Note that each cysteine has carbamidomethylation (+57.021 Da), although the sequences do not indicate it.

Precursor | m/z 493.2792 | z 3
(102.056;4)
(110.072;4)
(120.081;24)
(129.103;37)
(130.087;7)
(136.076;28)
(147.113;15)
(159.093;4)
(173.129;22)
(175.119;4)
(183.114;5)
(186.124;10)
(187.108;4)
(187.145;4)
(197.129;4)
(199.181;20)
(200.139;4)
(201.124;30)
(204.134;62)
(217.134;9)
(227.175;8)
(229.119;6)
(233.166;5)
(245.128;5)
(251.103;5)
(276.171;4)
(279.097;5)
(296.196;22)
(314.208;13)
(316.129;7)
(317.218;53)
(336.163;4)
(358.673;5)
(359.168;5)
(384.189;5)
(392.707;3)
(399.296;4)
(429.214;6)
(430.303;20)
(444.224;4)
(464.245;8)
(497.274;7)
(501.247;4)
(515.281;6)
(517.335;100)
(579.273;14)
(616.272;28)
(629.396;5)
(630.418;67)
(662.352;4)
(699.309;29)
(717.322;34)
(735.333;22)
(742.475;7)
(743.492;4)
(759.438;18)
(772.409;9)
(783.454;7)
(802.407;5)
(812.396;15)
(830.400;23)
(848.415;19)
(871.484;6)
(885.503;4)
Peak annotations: [(102.056, "a1"), (120.081, "immonium F"), (129.103, "y1-H2O"), (130.087, "y1-NH3"), (147.113, "y1"), (173.129, "internal IS-CO"), (183.114, "internal IS-H2O"), (186.124, "y2-H2O"), (187.108, "y2-NH3"), (199.181, "internal LI-CO"), (201.124, "internal IS"), (204.134, "y2"), (227.175, "internal LI"), (276.171, "internal FK"), (296.196, "internal LIS-H2O"), (314.208, "internal LIS"), (316.129, "b3-H2O"), (317.218, "y3"), (359.168, "b7-H2O²⁺"), (430.303, "y4"), (444.224, "b4-H2O"), (501.247, "b5-H2O"), (517.335, "y5"), (616.272, "b6-H2O"), (630.418, "y6"), (717.322, "b7-H2O"), (735.333, "b7"), (830.400, "b8-H2O"), (848.415, "b8")]
Shortlist:
  EGFKGDTLISLIGK, probability 99%
Modified residues: none
Formula: C67H112N16O21
Precursor error: -2.0 ppm
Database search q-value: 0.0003
Protein: Short-chain dehydrogenase/reductase 3 (SMACR_00403, A0A8S8ZT42)
Location: 11-24
Precursor neutral mass: 1476.816 Da

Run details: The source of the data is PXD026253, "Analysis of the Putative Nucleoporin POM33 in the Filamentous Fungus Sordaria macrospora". Sample origin: Sordaria macrospora. Recorded for this sample: material: mycelium; medium: biomalt maize medium (BMM), liquid; time: 3 days growth; extract: anti-TagRFP-T pulldown, in-gel tryptic digest. The proteins had been digested by trypsin. Source instrument: Q Exactive HF. Peaks come from MaxQuant's processed lists, in which most multiply charged fragments are given as 1+.